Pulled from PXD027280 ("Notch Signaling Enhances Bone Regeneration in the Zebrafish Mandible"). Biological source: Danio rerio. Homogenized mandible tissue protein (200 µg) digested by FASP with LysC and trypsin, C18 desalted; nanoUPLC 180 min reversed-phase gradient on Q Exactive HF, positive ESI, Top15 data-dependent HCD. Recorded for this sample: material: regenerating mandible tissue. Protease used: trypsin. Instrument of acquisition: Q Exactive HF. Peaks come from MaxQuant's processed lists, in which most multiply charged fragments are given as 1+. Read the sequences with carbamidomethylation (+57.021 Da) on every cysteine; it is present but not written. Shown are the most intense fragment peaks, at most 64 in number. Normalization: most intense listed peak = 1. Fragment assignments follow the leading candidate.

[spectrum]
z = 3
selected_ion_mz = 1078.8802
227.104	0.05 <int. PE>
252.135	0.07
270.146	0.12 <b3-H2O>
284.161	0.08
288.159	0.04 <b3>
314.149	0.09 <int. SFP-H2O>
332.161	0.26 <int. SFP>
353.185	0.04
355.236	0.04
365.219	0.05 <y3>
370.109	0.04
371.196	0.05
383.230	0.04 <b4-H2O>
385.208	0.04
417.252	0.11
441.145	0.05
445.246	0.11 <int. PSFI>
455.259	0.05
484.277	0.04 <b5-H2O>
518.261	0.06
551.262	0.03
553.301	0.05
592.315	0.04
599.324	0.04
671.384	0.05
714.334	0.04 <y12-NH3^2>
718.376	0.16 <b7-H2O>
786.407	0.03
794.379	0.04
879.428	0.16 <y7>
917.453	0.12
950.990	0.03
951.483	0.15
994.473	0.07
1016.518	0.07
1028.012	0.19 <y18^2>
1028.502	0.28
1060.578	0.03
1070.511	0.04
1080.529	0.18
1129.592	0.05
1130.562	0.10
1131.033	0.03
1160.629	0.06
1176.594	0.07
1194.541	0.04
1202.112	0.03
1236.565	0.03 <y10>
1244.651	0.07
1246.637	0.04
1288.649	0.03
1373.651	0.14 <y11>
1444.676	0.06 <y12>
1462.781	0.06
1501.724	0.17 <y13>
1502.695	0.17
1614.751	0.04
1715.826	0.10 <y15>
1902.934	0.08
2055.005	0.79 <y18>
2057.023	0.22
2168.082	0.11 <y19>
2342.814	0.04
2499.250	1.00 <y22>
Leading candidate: VTSLTSFPSFIPEITIGAHELDSTYYAFK (good, 90%)
PTMs: none | Molecular formula: C152H224N32O46 | Matched intensity: 55% | Protein match: NADH dehydrogenase [ubiquinone] 1 alpha subcomplex subunit 10, mitochondrial (ndufa10, Q6PBM0) | Protein positions: 304-332 | Taxon: Danio rerio | Precursor neutral mass: 3233.619 Da | Order not shown by the fragments: V1-S3, L4-F7, P8-F10, P12-I14, T15-I16, E20-D22, S23-Y26, A27-K29